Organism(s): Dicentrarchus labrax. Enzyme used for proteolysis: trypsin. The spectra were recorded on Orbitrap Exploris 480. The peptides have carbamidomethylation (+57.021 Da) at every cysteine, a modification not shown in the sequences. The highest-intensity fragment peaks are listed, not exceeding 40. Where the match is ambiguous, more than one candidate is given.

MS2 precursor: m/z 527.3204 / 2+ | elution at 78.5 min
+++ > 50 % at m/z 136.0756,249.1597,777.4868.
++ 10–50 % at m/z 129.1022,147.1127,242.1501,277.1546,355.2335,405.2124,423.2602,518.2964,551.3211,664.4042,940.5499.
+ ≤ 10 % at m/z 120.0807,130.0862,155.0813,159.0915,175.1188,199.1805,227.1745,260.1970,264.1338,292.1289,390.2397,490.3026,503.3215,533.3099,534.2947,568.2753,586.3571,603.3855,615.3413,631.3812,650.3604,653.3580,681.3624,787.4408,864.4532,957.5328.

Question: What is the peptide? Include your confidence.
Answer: IYILQYLK - secure, 99%

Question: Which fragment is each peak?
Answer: 129.1022 [y1-H2O], 130.0862 [y1-NH3], 136.0756 [immonium Y], 147.1127 [y1], 199.1805 [int. IL-CO], 227.1745 [int. IL], 242.1501 [int. LQ], 249.1597 [a2], 260.1970 [y2], 264.1338 [int. QY-CO], 277.1546 [b2], 292.1289 [int. QY], 355.2335 [int. ILQ], 390.2397 [b3], 405.2124 [int. LQY], 423.2602 [y3], 503.3215 [b4], 518.2964 [int. YILQ], 533.3099 [y4-H2O], 534.2947 [y4-NH3], 551.3211 [y4], 603.3855 [a5], 631.3812 [b5], 664.4042 [y5], 777.4868 [y6], 940.5499 [y7]

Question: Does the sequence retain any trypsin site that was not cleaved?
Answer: Zero.

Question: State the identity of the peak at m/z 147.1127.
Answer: m/z: 147.1127 | Ion: y1 | Description: the last residue (K), charge 1+

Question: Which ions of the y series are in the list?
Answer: y1, y2, y3, y4, y5, y6 and y7.